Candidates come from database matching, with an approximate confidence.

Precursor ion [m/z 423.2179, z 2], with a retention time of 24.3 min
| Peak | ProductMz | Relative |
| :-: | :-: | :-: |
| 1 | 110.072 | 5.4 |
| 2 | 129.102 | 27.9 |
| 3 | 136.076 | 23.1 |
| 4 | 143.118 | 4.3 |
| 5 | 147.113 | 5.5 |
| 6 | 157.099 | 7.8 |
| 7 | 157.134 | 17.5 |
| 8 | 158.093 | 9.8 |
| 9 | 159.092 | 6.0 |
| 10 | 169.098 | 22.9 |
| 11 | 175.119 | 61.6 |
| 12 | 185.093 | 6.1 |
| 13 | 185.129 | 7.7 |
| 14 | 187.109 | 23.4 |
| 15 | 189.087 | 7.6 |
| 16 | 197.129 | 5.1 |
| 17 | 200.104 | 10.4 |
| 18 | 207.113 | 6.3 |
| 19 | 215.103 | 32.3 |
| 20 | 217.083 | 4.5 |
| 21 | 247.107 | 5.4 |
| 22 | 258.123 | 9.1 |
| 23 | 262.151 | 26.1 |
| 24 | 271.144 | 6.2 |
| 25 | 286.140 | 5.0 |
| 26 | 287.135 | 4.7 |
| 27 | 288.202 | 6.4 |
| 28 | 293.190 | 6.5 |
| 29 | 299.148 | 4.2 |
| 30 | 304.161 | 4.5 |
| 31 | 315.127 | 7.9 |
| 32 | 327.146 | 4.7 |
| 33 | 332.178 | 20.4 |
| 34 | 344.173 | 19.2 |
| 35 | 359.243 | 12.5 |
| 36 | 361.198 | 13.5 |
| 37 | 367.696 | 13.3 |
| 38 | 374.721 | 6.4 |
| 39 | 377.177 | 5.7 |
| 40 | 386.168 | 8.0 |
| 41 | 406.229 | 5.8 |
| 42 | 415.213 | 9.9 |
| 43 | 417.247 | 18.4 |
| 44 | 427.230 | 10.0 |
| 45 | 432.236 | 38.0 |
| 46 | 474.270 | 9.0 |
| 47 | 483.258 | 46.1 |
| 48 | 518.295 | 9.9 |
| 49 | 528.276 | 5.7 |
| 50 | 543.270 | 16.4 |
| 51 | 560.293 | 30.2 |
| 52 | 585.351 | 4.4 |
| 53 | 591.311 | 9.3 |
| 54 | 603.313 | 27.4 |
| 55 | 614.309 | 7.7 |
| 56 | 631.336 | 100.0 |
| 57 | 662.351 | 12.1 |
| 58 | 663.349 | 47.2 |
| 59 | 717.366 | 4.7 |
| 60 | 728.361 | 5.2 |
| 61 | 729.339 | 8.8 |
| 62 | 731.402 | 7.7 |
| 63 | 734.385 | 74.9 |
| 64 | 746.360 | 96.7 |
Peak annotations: 631.336: y_5, 746.360: y_6, 175.119: y_1, 432.236: y_3, 215.103: b_2, 560.293: y_4, 187.109: a_2, 344.173: y_2-NH3, 543.270: y_4-NH3, 361.198: y_2, 200.104: internal-AQ, 415.213: y_3-NH3, 158.093: y_1-NH3, 258.123: internal-AW, 729.339: y_6-NH3, 386.168: internal-DAQA, 614.309: y_5-NH3, 159.092: imm. W, 286.140: b_3
ID: VDAQAWR, confident, 99%
Modifications: none
Formula: C37H56N12O11
Backbone bonds with an ion: 6 of 6
Precursor neutral mass: 844.421 Da

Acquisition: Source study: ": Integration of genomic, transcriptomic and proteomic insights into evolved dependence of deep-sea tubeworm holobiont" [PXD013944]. Sample details: organism: Paraescarpia echinospica with endosymbiont; material: trophosome; setting: deep-sea cold seep. Proteins were proteolysed with trypsin. What were the spectra measured on? LTQ Orbitrap.